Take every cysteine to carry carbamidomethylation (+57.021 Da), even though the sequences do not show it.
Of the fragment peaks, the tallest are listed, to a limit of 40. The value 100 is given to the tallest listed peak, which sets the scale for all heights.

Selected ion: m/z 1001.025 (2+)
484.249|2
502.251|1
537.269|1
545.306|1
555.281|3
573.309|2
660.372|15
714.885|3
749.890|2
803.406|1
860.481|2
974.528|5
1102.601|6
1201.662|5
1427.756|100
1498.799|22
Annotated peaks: no assignments
Suggested sequence: unidentified
Precursor neutral mass: 2000.035 Da

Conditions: The specimen is from Arabidopsis thaliana. Sample conditions: strain: Col-0; time: 2.5 weeks growth; medium: soil, 16 hour photoperiod. The protein sample was treated with trypsin for digestion. The instrument in this experiment was Q Exactive.